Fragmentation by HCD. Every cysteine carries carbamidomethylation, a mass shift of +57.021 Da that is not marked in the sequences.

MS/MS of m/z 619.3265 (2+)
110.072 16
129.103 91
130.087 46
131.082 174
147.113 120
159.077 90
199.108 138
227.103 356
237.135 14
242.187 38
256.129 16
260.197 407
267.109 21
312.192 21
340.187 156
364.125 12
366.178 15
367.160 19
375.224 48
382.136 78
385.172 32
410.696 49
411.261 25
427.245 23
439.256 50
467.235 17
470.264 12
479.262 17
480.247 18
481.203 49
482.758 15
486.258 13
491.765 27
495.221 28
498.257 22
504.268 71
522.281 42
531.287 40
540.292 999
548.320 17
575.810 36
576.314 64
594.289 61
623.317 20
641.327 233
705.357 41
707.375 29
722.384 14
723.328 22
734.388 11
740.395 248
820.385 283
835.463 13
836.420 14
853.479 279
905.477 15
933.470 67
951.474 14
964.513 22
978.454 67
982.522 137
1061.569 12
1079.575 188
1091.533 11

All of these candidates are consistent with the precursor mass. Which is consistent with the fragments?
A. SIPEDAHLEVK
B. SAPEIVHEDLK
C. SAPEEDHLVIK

Candidate B.

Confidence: very high
Annotated peaks:
ion	m/z
H immonium	110.072
y1-H2O	129.103
y1-NH3	130.087
a2	131.082
y1	147.113
b2	159.077
int PE-CO	199.108
int PE	227.103
int VH	237.135
y2-H2O	242.187
b3	256.129
y2	260.197
int HE	267.109
int PEI	340.187
int HED-H2O	364.125
int VHE	366.178
b4-H2O	367.160
y3	375.224
int HED	382.136
b4	385.172
y7(2+)	427.245
int PEIV	439.256
a5	470.264
int EIVH	479.262
b5-H2O	480.247
int VHED	481.203
y8-H2O(2+)	482.758
y4-H2O	486.258
y8(2+)	491.765
int HEDL	495.221
b5	498.257
y4	504.268
y9-H2O(2+)	531.287
y9(2+)	540.292
y10(2+)	575.810
int PEIVH	576.314
y5-H2O	623.317
y5	641.327
int PEIVHE	705.357
y6-H2O	722.384
b7	734.388
y6	740.395
y7-H2O	835.463
y7	853.479
y8-H2O	964.513
b9	978.454
y8	982.522
y9-H2O	1061.569
y9	1079.575
b10	1091.533